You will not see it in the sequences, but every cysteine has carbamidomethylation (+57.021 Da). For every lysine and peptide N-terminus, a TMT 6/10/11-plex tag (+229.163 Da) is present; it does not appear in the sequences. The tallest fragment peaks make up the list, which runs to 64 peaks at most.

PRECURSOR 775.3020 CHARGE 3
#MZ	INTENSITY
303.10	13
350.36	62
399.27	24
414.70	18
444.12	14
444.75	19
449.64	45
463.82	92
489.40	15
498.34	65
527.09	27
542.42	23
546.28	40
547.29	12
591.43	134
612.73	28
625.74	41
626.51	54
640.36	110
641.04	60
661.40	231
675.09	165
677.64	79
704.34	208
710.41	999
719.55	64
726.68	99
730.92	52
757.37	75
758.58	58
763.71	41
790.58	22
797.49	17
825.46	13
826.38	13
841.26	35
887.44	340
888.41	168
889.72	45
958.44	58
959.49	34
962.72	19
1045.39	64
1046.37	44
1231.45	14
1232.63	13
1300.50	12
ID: RES(ph)DES(ph)GESAPDEGGEGAR (secure, 99%)
PTMs: phosphorylation on S3 and phosphorylation on S6 | Molecular formula: C81[13C]4H137N26[15N]O45P2 | Mass error: +0.0 ppm | Share of listed intensity explained: 64% | Cleavages seen: 7 of 18 | Protein match: Autophagy-related protein 9A (ATG9A, Q7Z3C6) | Protein positions: 733-751 | Precursor neutral mass: 2322.884 Da | Order taken from the database: R1-D4, G7-E8, P11-E13, G14-R19
Annotation:
350.36 → b4-H3PO4²⁺
399.27 → b4²⁺
463.82 → b5²⁺
527.09 → b7-H3PO4²⁺
546.28 → y6
547.29 → y6+i
591.43 → b8-H3PO4²⁺
640.36 → b8²⁺
675.09 → y7 or b9-H2O²⁺
710.41 → b10-H2O²⁺
841.26 → b13-H3PO4²⁺
887.44 → y9
888.41 → y9+i
889.72 → b13²⁺
958.44 → y10
959.49 → y10+i
1045.39 → y11
1046.37 → y11+i
1231.45 → y13
1232.63 → y13+i
1300.50 → y14-H3PO4

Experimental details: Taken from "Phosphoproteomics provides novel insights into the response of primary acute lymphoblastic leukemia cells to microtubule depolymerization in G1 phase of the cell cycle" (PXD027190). Organism of origin: Homo sapiens. Experimental condition: strain: ALL-5 primary acute lymphoblastic leukemia cells; material: cells (G1 phase, elutriated); health: acute lymphoblastic leukemia; medium: Iscove's Modified Dulbecco's Medium with supplements; extract: phosphopeptide enriched (TiO2 and Fe-NTA). Digested with trypsin. Instrument | Orbitrap Fusion Lumos. Fragments were measured at unit resolution, so match them within 0.5 m/z.